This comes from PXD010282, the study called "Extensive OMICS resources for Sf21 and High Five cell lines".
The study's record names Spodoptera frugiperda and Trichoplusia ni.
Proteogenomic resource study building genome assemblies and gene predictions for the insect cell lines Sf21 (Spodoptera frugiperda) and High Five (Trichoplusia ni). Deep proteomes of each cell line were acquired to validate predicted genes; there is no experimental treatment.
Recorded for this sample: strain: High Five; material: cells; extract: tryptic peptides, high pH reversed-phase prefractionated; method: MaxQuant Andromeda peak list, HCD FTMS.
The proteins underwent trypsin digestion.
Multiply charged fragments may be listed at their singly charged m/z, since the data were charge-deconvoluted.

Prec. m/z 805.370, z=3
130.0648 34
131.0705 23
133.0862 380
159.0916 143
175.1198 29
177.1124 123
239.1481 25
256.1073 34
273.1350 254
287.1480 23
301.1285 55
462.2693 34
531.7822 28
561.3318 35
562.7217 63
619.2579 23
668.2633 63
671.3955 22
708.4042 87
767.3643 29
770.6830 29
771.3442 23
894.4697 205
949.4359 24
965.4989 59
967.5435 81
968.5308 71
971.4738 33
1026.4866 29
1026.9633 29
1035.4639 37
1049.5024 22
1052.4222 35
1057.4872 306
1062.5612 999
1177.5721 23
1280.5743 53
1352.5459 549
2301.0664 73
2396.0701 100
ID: NWGDVETLGNLDPAGEFVVSTR + a calcium ion in place of two protons (+37.947 Da) (site open)
Probability: 40%
Measured neutral mass: 2413.088 Da
Ions assigned: {"y1+ +R": 175.1198, "y4+ +VST": 462.2693, "y5+ +V": 561.3318, "y6+ +F": 708.4042, "y8+ +GE": 894.4697, "y9+ +A": 965.4989, "y10+ +P": 1062.5612, "y10++": 531.7822, "y11+ +D": 1177.5721, "y18++": 971.4738, "y20++ +GD": 1057.4872, "b2+ +NW": 301.1285, "b12+": 1352.5459, "a2+": 273.1350, "imm. W": 159.0916}